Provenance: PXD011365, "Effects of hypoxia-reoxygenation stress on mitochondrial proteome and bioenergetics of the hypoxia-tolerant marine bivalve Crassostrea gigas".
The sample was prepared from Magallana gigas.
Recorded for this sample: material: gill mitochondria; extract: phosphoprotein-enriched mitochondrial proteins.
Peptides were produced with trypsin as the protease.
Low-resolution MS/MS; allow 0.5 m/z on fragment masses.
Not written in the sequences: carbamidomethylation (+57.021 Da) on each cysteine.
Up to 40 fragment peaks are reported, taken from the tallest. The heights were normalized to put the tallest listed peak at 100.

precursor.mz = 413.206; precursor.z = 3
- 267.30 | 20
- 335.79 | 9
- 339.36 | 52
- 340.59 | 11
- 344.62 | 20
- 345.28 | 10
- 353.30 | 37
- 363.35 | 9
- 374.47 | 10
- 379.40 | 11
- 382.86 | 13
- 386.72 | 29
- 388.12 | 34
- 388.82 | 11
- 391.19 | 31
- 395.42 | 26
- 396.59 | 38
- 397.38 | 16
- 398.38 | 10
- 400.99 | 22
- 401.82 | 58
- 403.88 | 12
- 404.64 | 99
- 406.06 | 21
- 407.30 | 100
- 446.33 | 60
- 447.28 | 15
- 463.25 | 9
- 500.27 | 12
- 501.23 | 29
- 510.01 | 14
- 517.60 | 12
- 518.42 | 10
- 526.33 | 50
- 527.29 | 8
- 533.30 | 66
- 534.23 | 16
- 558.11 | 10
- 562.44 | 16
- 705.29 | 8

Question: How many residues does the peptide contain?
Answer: The peptide has 11 residues.

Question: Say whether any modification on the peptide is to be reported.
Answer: No, there is none to report.

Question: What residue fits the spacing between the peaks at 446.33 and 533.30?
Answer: The distance between the peaks is 86.97, which fits the residue mass of serine (S), 87.03.

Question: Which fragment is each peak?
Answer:
prec-H2O+++ 407.30
y5 533.30
y4 446.33
y9++ 526.33
b7++ 396.59
b6++ 353.30
y5++ 267.30
y5 13C 534.23
y4 13C 447.28
b5 558.11
b6 705.29

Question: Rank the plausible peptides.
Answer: GEKENFSGLEK [very high, 99%]

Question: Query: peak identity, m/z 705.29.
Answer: The ion observed at m/z 705.29 is b6. It represents the first 6 residues (GEKENF), charge 1+.